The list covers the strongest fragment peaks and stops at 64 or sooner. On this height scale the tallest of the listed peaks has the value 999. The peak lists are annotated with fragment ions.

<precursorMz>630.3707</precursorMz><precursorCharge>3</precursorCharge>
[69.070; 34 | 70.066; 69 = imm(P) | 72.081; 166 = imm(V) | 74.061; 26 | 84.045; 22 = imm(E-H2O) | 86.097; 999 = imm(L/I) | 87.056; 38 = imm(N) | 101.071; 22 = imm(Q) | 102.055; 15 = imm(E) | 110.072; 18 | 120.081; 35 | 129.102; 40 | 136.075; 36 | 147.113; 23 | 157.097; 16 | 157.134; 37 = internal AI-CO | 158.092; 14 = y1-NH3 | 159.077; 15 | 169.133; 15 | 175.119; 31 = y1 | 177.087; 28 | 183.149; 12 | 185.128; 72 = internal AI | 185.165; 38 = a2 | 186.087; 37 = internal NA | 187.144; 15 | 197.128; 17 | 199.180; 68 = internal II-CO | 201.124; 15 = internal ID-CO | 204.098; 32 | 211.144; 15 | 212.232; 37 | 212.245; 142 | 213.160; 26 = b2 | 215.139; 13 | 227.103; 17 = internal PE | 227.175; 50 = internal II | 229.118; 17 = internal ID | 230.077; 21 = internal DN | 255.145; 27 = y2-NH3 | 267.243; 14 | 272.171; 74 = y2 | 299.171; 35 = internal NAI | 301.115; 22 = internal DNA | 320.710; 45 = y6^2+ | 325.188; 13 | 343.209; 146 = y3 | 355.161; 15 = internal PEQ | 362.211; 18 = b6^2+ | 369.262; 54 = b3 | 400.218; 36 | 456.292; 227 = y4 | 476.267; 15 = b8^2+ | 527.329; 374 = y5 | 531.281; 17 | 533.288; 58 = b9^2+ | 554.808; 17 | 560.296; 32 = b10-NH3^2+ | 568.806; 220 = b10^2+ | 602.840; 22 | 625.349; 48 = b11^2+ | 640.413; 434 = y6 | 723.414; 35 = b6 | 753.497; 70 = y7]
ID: VLRPEQIDNAIIALAPR
How sure: 0.99
Modifications: none | Molecular formula: C84H145N25O24 | Intensity explained: 84% | Bond coverage: 12 of 16 | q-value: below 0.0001 | From protein: Kynureninase (BNA5, J9VHN5) | Position in protein: 159-175 | Organism: Cryptococcus neoformans | Order not fixed by the main ion series: V1-L2, P4-Q6, I7-D8

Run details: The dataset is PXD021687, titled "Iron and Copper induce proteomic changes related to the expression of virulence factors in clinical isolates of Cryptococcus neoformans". The sample originates from Cryptococcus neoformans VNI. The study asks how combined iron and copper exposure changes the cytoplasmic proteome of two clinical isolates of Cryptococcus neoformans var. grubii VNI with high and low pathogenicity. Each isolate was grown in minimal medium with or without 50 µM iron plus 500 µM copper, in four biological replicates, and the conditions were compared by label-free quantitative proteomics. Experimental condition: strain: clinical isolate 2807 (VNI); material: cytoplasmic protein extract of yeast cells; medium: minimal medium. The digestion used trypsin. Recorded on Q Exactive HF.